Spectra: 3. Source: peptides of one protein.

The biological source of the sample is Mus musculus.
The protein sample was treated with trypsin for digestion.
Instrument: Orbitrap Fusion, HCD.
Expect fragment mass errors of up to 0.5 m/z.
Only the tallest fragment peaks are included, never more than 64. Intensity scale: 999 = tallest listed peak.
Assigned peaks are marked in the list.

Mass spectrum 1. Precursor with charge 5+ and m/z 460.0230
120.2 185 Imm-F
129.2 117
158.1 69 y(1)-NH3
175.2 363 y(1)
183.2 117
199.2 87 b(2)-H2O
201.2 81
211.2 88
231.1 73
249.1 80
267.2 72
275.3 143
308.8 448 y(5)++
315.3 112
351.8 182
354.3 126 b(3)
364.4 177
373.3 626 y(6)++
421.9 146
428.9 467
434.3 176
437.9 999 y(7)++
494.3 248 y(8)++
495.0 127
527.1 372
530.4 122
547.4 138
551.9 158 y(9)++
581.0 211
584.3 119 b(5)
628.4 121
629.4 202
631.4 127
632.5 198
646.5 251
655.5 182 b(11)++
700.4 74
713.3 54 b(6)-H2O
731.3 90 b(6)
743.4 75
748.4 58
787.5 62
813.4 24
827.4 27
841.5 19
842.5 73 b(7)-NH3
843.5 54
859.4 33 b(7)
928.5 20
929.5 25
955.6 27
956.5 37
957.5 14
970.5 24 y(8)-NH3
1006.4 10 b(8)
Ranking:
#1 SEHETFKFTSDLEEGRLDR 0.99

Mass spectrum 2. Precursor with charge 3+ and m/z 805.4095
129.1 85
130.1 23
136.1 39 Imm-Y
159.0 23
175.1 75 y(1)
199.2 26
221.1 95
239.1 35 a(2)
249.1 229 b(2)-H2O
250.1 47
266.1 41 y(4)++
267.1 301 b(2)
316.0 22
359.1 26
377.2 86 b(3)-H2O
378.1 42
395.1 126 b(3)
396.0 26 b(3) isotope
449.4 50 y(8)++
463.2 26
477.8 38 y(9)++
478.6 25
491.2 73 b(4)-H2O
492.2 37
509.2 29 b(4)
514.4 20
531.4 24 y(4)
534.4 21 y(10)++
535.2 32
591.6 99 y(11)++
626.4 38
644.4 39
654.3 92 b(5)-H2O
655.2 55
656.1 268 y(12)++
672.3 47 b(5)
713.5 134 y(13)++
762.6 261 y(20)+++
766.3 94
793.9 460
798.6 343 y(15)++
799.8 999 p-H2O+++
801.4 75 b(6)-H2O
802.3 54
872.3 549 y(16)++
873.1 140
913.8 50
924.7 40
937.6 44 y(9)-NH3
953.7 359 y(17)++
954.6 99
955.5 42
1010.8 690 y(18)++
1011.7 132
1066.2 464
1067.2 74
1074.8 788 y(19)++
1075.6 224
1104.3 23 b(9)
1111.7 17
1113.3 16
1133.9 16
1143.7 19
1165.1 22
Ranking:
#1 EHQNYFGIDENLGPVAVSIRR 0.99

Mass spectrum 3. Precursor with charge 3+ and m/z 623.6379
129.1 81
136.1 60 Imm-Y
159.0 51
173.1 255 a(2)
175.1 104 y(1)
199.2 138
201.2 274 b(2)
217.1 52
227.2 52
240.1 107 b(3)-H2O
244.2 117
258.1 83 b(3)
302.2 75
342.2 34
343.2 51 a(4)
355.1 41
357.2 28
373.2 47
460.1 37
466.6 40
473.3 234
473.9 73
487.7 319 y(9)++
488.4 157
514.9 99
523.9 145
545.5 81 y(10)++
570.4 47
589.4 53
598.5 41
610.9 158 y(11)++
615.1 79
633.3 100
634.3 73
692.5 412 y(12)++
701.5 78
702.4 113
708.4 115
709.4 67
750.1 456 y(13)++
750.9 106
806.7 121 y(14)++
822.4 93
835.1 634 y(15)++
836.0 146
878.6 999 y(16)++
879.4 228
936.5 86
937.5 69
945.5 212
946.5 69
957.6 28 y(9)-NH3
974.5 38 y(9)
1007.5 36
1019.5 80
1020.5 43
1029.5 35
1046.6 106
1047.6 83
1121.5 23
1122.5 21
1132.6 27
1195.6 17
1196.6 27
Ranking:
#1 ISGLDYMDGGLLMGRDR 0.99

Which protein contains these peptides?
Signal-induced proliferation-associated 1-like protein 2 (Sipa1l2, Q80TE4).